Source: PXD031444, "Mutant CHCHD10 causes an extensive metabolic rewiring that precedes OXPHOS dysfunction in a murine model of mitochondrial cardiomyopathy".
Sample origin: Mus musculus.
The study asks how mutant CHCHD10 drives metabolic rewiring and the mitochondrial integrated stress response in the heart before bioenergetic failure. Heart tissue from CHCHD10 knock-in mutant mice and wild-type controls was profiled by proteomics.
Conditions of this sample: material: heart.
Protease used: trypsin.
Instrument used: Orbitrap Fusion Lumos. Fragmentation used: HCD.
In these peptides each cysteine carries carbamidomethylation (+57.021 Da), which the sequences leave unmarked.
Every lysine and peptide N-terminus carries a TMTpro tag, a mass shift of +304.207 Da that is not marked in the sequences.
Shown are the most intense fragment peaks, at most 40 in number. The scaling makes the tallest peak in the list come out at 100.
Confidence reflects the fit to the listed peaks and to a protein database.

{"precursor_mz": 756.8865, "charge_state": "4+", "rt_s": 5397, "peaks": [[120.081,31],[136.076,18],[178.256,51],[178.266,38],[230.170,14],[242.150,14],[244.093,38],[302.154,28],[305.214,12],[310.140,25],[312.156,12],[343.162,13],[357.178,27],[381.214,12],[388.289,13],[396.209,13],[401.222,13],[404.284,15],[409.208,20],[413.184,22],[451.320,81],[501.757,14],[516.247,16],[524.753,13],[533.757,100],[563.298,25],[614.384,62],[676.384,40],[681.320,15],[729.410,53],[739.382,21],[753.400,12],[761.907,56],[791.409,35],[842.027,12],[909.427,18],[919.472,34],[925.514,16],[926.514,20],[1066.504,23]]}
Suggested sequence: EEIDQM(+15.99)FAAFPPDVTGNLDYK
Match confidence: 90%
Could also be: n/a
Modifications: oxidation on M6; Elemental formula: C124[13C]14H208N26[15N]4O43S; Theoretical neutral mass: 3023.5083 Da; From protein: Myosin regulatory light chain 2, ventricular/cardiac muscle isoform (Myl2, P51667); Protein positions: 133-153; Residues the ladder does not order: E1-E2, F7-F10, P11-L18
Fragment matches: 120.081 = imm(F), 136.076 = imm(Y), 244.093 = int(DQ), 305.214 = cleaved tag, 310.140 = int(PPD), 312.156 = int(PDV), 343.162 = int(NLD), 357.178 = int(IDQ), 409.208 = int(PPDV), 451.320 = y1, 563.298 = b2, 614.384 = y2, 676.384 = b3, 729.410 = y3, 753.400 = y11-NH3^2, 761.907 = y11^2, 791.409 = b4, 919.472 = b5, 1066.504 = b6